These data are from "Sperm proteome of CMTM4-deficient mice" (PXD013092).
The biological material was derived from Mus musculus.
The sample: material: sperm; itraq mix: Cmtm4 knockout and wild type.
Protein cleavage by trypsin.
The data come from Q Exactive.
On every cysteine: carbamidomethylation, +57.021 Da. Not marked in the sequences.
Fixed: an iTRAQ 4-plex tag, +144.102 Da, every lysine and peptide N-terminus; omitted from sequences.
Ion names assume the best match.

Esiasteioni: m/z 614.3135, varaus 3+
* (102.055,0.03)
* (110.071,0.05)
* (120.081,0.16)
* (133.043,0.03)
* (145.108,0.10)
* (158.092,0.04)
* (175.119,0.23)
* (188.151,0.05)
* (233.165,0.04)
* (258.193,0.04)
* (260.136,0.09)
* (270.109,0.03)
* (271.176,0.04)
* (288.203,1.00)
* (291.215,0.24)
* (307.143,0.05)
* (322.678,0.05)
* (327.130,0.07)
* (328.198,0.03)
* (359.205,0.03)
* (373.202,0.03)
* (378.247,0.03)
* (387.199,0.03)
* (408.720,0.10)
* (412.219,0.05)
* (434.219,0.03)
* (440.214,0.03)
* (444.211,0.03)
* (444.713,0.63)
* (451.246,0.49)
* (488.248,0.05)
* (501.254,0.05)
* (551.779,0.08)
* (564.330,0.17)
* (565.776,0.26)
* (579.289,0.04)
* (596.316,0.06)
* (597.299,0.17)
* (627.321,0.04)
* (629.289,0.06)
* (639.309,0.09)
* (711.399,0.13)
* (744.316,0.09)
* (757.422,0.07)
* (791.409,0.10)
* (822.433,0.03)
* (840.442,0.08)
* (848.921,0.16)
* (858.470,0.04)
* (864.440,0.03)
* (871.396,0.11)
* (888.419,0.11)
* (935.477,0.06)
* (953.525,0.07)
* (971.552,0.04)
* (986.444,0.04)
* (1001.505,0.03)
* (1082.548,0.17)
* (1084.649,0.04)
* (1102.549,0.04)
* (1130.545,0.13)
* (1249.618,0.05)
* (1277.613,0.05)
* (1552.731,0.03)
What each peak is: 291.215 (y1), 451.246 (y2), 564.330 (y3), 711.399 (y4), 840.442 (y5), 953.525 (y6), 791.409 (y11++), 260.136 (b1), 359.205 (b2), 488.248 (b3), 322.678 (b4++), 387.199 (b5++), 888.419 (b6), 444.713 (b6++), 1001.505 (b7), 501.254 (b7++), 1130.545 (b8), 565.776 (b8++), 1277.613 (b9), 639.309 (b9++), 434.219 (y2-NH3), 822.433 (y5-H2O), 627.321 (b4-NH3), 871.396 (b6-NH3), 1102.549 (a8), 1249.618 (a9), 102.055 (imm. E), 120.081 (imm. F), 133.043 (imm. C(cam)), 145.108 (tag ion)
Ranking:
#1 DVEREDIEFICK (0.99)
Molecular formula: C74[13C]6H129N19[15N]2O26S | Calculated mass: 1839.9280 Da | Precursor mass error: -5.1 ppm | Bond coverage: 11 of 11 | From protein: T-complex protein 1 subunit delta (Cct4, P80315) | Protein positions: 327-338 | Taxon: Mus musculus | Residues whose order the peaks leave open: none